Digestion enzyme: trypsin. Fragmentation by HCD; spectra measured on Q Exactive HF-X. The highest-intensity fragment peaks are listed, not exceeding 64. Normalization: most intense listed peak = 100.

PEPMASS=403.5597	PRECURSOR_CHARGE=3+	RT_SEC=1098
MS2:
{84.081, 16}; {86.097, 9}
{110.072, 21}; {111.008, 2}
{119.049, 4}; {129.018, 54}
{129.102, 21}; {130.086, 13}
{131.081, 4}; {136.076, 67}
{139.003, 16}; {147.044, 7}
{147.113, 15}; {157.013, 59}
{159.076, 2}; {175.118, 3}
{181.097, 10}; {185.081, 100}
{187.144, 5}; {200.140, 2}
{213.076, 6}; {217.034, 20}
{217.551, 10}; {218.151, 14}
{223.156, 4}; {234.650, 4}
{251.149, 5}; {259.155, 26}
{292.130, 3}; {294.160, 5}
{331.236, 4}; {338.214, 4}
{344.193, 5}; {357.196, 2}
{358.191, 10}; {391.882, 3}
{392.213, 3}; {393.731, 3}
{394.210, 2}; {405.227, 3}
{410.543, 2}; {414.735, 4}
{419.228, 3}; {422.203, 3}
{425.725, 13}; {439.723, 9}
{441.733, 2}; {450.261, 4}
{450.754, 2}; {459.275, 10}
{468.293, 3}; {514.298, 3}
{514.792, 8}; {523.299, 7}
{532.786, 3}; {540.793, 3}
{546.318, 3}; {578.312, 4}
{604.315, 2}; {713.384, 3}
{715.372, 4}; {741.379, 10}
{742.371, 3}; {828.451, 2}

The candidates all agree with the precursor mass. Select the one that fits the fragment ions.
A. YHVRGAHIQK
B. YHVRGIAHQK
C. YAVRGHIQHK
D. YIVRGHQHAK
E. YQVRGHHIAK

Option E, YQVRGHHIAK.

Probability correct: 99%
Assignments:
K-NH3 immonium	84.081
L/I immonium	86.097
H immonium	110.072
y1-H2O	129.102
y1-NH3	130.086
Y immonium	136.076
y1	147.113
y2-H2O	200.140
y2	218.151
y4^2+	234.650
b2	292.130
y3	331.236
b7^2+	439.723
internal-VRGH	450.261
y8^2+	459.275
y4	468.293
y9-NH3^2+	514.792
y9^2+	523.299
b5	604.315
a6	713.384
b6	741.379